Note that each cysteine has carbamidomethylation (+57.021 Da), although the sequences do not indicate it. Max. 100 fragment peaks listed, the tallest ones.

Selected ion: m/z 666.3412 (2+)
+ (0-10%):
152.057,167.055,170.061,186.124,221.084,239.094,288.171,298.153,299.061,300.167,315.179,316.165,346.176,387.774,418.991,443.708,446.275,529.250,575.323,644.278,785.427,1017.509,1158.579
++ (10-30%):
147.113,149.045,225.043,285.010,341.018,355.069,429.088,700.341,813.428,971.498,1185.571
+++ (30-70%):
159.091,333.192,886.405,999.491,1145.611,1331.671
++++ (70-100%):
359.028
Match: ADWRDIEIWK
Confidence: near certain, 99%
Theoretical neutral mass: 1330.6670 Da
Intensity explained: 57%
Backbone bonds with an ion: 7 of 9
Measured neutral mass: 1330.668 Da
Order taken from the database: A1-D2, W3-R4
Peak annotations:
* 147.11 = y1
* 159.09 = Imm-W
* 315.18 = y2-H2O
* 316.17 = y2-NH3
* 333.19 = y2
* 443.71 = b7(2+)
* 446.28 = y3
* 529.25 = b4
* 575.32 = y4
* 644.28 = b5
* 785.43 = y6-H2O
* 886.41 = b7
* 971.50 = a8
* 999.49 = b8
* 1145.61 = y8
* 1185.57 = b9
* 1331.67 = prec

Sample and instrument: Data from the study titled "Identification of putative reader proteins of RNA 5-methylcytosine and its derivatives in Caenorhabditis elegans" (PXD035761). The sample comes from Caenorhabditis elegans. Sample conditions: material: whole worm lysate, RNA bait pulldown; time: gravid adult; medium: NGM plates with E. coli HB101. For digestion, trypsin was used. The measurements were made on Q Exactive. Charge deconvolution was applied to those fragments whose charge was readable.